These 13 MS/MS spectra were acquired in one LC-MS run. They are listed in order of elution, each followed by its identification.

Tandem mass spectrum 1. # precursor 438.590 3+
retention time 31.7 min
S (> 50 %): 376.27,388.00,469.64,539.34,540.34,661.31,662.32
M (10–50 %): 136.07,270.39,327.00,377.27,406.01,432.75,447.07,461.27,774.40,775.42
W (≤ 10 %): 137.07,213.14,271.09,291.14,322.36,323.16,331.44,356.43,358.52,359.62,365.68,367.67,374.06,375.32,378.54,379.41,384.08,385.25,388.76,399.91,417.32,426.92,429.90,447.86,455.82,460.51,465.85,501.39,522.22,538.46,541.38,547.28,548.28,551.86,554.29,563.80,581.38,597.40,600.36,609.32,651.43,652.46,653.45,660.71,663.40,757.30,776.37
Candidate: [TMT6plex]-M[Oxidation]EGVLYK[TMT6plex]
Est. probability: 90%
Lower-ranked matches: n/a
Calculated mass: 1312.7467 Da
Bonds covered: 3 of 6
Peak annotations: 136.07 [immonium Y], 270.39 [y2²⁺], 327.00 [y3²⁺], 376.27 [y1], 388.00 [b5²⁺], 432.75 [precursor-H2O³⁺], 469.64 [b6²⁺ or y6²⁺], 539.34 [y2], 652.46 [y3], 775.42 [b5], 776.37 [b5+i]

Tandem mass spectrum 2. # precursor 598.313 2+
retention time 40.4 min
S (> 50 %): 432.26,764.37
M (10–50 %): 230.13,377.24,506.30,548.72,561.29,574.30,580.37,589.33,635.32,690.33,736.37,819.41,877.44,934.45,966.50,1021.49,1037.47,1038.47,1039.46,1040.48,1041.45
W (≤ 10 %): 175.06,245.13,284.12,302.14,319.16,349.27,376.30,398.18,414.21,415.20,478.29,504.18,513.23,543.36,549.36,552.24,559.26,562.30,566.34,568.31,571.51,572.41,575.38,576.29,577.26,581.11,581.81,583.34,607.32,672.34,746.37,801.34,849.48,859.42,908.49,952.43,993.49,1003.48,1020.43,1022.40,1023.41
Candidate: [TMT6plex]-FEEELGSR
Est. probability: 99%
Lower-ranked matches: n/a
Calculated mass: 1194.6084 Da
Bonds covered: 7 of 7
Protein's organism: Homo sapiens
Peak annotations: 175.06 [y1], 245.13 [y2-NH3], 302.14 [y3-NH3], 319.16 [y3], 349.27 [a1], 377.24 [b1], 414.21 [y4-H2O], 415.20 [y4-NH3], 432.26 [y4], 478.29 [a2], 506.30 [b2], 543.36 [y5-H2O], 561.29 [y5], 562.30 [y5+i], 589.33 [precursor-H2O²⁺], 607.32 [a3], 635.32 [b3], 672.34 [y6-H2O], 690.33 [y6], 736.37 [a4], 746.37 [b4-H2O], 764.37 [b4], 801.34 [y7-H2O], 819.41 [y7], 849.48 [a5], 859.42 [b5-H2O], 877.44 [b5], 934.45 [b6], 993.49 [a7], 1003.48 [b7-H2O], 1021.49 [b7], 1022.40 [b7+i]

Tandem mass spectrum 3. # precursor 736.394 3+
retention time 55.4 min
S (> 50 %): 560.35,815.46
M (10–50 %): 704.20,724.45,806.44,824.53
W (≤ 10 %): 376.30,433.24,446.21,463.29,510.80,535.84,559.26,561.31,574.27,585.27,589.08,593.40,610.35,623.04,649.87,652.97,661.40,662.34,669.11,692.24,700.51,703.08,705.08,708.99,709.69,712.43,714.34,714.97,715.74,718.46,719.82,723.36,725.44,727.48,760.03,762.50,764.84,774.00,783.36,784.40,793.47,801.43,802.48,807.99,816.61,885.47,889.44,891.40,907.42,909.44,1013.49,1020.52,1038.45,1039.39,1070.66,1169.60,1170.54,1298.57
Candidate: [TMT6plex]-ADGTPITQGVEM[Oxidation]TTPSK[TMT6plex]
Est. probability: 99%
Lower-ranked matches: n/a
Calculated mass: 2206.1557 Da
Bonds covered: 11 of 16
Protein's organism: Homo sapiens
Peak annotations: 376.30 [y1], 535.84 [b9²⁺], 560.35 [y3], 561.31 [y3+i], 574.27 [b4], 585.27 [b10²⁺], 649.87 [b11²⁺], 661.40 [y4], 662.34 [y4+i], 712.43 [y11²⁺], 714.34 [b12-H2O²⁺], 723.36 [b12²⁺], 762.50 [y5], 764.84 [b13-H2O²⁺], 774.00 [b13²⁺], 784.40 [b6], 815.46 [b14-H2O²⁺], 824.53 [b14²⁺], 885.47 [b7], 909.44 [y6], 1013.49 [b8], 1020.52 [y7-H2O], 1038.45 [y7], 1039.39 [y7+i], 1169.60 [b10], 1170.54 [b10+i], 1298.57 [b11]

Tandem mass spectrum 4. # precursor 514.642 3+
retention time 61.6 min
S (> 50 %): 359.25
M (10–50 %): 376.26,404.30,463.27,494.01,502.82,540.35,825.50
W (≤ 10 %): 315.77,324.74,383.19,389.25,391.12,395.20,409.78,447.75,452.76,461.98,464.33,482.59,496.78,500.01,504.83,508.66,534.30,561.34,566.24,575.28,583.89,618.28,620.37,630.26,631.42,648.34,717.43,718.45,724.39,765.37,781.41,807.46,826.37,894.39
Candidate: [TMT6plex]-QPPATTPPFK[TMT6plex]
Est. probability: 90%
Lower-ranked matches: n/a
Calculated mass: 1540.9019 Da
Bonds covered: 4 of 9
Protein's organism: Homo sapiens
Peak annotations: 359.25 [y4²⁺ or y1-NH3], 376.26 [y1], 404.30 [b6-H2O²⁺], 409.78 [y5²⁺], 452.76 [b7-H2O²⁺], 534.30 [b3-H2O], 620.37 [y3], 717.43 [y4], 718.45 [y4+i], 724.39 [b5], 807.46 [b6-H2O], 825.50 [b6], 826.37 [b6+i]

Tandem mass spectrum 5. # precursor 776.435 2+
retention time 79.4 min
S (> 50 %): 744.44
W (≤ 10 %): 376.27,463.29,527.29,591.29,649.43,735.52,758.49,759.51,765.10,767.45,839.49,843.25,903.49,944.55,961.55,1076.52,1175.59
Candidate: [TMT6plex]-M[Oxidation]VDQAIWSK[TMT6plex]
Est. probability: 99%
Lower-ranked matches: n/a
Calculated mass: 1550.8532 Da
Bonds covered: 4 of 8
Protein's organism: Homo sapiens
Peak annotations: 376.27 [y1], 463.29 [y2], 591.29 [b3], 649.43 [y3], 744.44 [y4-H2O], 767.45 [precursor-H2O²⁺], 903.49 [b6], 944.55 [y6-NH3], 961.55 [y6]

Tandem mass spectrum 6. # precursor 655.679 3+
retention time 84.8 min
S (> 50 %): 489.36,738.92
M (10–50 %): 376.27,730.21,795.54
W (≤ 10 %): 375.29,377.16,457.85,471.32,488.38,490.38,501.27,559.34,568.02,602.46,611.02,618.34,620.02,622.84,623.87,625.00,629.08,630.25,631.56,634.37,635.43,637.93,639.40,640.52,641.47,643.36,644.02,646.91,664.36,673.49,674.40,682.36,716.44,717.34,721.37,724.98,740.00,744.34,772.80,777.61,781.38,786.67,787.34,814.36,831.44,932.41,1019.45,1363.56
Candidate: [TMT6plex]-YSYTSTSDDNLLK[TMT6plex]
Est. probability: 99%
Lower-ranked matches: n/a
Calculated mass: 1964.0144 Da
Bonds covered: 8 of 12
Protein's organism: Homo sapiens
Peak annotations: 376.27 [y1], 377.16 [y1+i], 489.36 [y2], 490.38 [y2+i], 501.27 [b7-H2O²⁺], 602.46 [y3], 643.36 [b3], 673.49 [b10-H2O²⁺], 682.36 [b10²⁺], 716.44 [y4], 717.34 [y4+i], 730.21 [b11-H2O²⁺ or b11-NH3²⁺], 738.92 [b11²⁺], 744.34 [b4], 795.54 [b12²⁺], 932.41 [b6], 1019.45 [b7], 1363.56 [b10]

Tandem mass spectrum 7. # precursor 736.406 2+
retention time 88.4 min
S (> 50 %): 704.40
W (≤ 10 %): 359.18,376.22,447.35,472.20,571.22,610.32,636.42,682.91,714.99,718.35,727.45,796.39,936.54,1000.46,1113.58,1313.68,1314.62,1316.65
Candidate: [TMT6plex]-EIGM[Oxidation]WYAK[TMT6plex]
Est. probability: 90%
Lower-ranked matches: n/a
Calculated mass: 1470.7947 Da
Bonds covered: 2 of 7
Protein's organism: Homo sapiens
Peak annotations: 376.22 [y1], 610.32 [y3], 727.45 [precursor-H2O²⁺]

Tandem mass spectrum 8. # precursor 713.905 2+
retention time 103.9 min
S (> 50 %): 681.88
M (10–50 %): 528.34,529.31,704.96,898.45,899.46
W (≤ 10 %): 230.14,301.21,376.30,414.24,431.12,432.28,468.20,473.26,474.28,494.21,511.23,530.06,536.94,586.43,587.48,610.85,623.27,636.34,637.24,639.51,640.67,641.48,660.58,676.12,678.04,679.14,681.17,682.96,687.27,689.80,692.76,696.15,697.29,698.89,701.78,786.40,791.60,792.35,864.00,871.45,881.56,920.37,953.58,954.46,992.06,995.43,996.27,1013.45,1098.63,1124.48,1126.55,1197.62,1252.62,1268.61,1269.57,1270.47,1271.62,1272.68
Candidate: [TMT6plex]-ALDWAIPQQR
Est. probability: 99%
Lower-ranked matches: n/a
Calculated mass: 1425.7931 Da
Bonds covered: 6 of 9
Protein's organism: Homo sapiens
Peak annotations: 301.21 [b1], 414.24 [b2], 528.34 [y4], 529.31 [b3], 641.48 [y5], 704.96 [precursor-H2O²⁺], 786.40 [b5], 898.45 [y7], 1013.45 [y8], 1126.55 [y9], 1252.62 [b9]

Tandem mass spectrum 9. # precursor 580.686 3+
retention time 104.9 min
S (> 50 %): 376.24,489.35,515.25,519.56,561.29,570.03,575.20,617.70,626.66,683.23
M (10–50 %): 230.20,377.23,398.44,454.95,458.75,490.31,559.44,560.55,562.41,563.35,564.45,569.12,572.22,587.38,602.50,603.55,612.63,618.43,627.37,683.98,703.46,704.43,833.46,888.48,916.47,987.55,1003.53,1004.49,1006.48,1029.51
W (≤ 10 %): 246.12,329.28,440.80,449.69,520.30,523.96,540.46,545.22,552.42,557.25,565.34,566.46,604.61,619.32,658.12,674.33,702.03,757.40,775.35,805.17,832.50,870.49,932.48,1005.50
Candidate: [TMT6plex]-HLSNNLETLLK[TMT6plex]
Est. probability: 99%
Lower-ranked matches: n/a
Calculated mass: 1739.0347 Da
Bonds covered: 7 of 10
Protein's organism: Homo sapiens
Peak annotations: 376.24 [y1], 377.23 [y1+i], 398.44 [b5²⁺], 454.95 [b6²⁺], 489.35 [y2], 490.31 [y2+i], 519.56 [b7²⁺], 570.03 [b8²⁺], 587.38 [y8²⁺], 602.50 [y3], 626.66 [b9²⁺], 683.23 [b10²⁺], 703.46 [y4], 832.50 [y5]

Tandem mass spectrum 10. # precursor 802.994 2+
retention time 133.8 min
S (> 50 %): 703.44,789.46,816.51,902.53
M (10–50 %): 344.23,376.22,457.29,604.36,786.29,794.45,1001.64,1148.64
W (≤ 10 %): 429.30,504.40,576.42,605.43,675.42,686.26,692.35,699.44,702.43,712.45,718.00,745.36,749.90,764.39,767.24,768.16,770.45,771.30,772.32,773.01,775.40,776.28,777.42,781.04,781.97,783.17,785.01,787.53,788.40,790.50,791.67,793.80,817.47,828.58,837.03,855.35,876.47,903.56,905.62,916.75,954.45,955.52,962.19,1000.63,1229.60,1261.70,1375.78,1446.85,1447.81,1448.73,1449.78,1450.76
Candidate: [TMT6plex]-NLFVLPSTQK[TMT6plex]
Est. probability: 99%
Lower-ranked matches: n/a
Calculated mass: 1603.9703 Da
Bonds covered: 9 of 9
Protein's organism: Homo sapiens
Peak annotations: 344.23 [b1], 376.22 [y1], 429.30 [a2], 457.29 [b2], 504.40 [y2], 576.42 [a3], 604.36 [b3], 692.35 [y4], 703.44 [b4], 789.46 [y5], 790.50 [y5+i], 793.80 [precursor-H2O²⁺], 816.51 [b5], 817.47 [b5+i], 902.53 [y6], 903.56 [y6+i], 1000.63 [b7], 1001.64 [y7], 1148.64 [y8], 1229.60 [b9], 1261.70 [y9]

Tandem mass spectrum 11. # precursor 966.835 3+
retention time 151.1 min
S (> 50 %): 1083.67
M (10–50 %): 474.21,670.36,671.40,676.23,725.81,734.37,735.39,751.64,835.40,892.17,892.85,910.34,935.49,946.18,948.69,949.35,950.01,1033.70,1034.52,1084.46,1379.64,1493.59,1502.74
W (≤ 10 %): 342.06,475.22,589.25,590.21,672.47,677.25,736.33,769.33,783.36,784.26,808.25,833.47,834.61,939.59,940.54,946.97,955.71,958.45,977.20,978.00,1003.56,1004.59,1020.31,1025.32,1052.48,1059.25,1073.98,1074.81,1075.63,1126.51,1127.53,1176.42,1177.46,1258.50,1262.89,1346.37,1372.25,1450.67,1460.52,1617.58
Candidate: [TMT6plex]-FQYDIVGHSGDGYNIGLVPM[Oxidation]NK[TMT6plex]
Est. probability: 90%
Lower-ranked matches: n/a
Calculated mass: 2897.4788 Da
Bonds covered: 7 of 21
Protein's organism: Homo sapiens
Peak annotations: 725.81 [y11²⁺], 734.37 [y4], 833.47 [y5], 892.17 [b14²⁺], 939.59 [b15-H2O²⁺], 946.18 [y6], 948.69 [b15²⁺], 977.20 [b16²⁺], 1003.56 [y7], 1004.59 [y7+i], 1033.70 [b17²⁺], 1034.52 [b7-H2O], 1052.48 [b7], 1258.50 [b9-H2O], 1450.67 [y11]

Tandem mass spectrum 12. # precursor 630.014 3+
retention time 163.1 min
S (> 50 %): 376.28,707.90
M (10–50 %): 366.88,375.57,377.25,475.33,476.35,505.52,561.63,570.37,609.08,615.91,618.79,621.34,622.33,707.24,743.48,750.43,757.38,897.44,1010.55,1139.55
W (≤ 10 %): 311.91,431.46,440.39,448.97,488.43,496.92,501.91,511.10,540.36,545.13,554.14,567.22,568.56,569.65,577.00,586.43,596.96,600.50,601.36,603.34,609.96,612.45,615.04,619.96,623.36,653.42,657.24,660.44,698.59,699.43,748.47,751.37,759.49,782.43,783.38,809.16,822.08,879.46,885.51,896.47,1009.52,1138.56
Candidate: [TMT6plex]-FYLENLEQM[Oxidation]VK[TMT6plex]
Est. probability: 99%
Lower-ranked matches: n/a
Calculated mass: 1887.0218 Da
Bonds covered: 9 of 10
Protein's organism: Homo sapiens
Peak annotations: 376.28 [y1], 475.33 [y2], 476.35 [y2+i], 505.52 [b6²⁺], 540.36 [b2], 618.79 [y8²⁺], 622.33 [y3], 653.42 [b3], 707.24 [b9²⁺], 750.43 [y4], 757.38 [b10²⁺], 782.43 [b4], 879.46 [y5], 896.47 [b5], 1009.52 [b6], 1138.56 [b7]

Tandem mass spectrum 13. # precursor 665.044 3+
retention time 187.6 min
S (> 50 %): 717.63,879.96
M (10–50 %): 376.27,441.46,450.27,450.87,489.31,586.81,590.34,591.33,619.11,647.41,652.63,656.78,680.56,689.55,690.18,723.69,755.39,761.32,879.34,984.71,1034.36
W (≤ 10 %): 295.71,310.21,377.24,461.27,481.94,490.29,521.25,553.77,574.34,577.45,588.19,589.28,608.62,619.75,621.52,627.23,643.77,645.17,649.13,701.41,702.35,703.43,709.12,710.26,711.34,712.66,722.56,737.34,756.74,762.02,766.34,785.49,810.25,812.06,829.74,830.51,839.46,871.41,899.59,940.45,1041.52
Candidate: [TMT6plex]-GWDILGLGLQHLSQAR
Est. probability: 90%
Lower-ranked matches: n/a
Calculated mass: 1992.1108 Da
Bonds covered: 11 of 15
Protein's organism: Homo sapiens
Peak annotations: 461.27 [y4], 574.34 [y5], 588.19 [b3], 590.34 [y11²⁺], 701.41 [b4], 711.34 [y6], 761.32 [y14²⁺], 839.46 [y7], 871.41 [b6], 984.71 [b7], 1041.52 [b8]

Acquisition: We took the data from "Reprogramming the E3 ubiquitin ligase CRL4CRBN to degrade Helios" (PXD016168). Species of origin: Homo sapiens. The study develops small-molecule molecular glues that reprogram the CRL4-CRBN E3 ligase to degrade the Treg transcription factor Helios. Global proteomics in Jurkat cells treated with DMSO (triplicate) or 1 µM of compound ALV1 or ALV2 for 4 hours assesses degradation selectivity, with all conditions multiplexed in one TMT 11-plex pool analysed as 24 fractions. Conditions of this sample: run type: fraction series; strain: Jurkat; material: cells; health: T-cell acute lymphoblastic leukemia cell line; time: 4 hours; tmt channels: vehicle (DMSO) x3, ALV1 1 µM, ALV2 1 µM; fraction: 4. The digesting enzyme was trypsin. Fragmentation: CID; instrument: Orbitrap Fusion Lumos. Fragment masses are of low resolution, good to about 0.5 m/z.